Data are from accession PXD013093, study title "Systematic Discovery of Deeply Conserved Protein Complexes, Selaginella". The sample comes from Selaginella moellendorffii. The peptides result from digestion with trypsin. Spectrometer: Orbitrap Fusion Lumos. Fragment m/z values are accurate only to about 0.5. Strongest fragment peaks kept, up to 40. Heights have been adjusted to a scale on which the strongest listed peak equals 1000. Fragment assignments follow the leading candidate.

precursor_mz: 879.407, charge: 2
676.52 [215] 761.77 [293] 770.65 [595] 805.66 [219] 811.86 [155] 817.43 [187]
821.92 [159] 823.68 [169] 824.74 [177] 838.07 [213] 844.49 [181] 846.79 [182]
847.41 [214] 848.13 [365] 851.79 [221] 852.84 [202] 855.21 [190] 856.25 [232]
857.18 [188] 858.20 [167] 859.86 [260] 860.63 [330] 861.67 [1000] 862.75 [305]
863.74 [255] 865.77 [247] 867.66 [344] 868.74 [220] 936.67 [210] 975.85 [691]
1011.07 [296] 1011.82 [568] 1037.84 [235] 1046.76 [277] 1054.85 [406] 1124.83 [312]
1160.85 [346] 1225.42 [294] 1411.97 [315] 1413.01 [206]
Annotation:
676.52  y6
823.68  y7
936.67  y8
1037.84  y9
1124.83  y10
1411.97  y13
770.65  y14 2+
805.66  y7-H2O or b8-NH3
1413.01  y13 iso1
Sequence: AM(+15.99)QN(+0.98)GDSTLFQQTATK
P(correct): 0.55
Other contenders: none
Precursor neutral mass: 1756.799 Da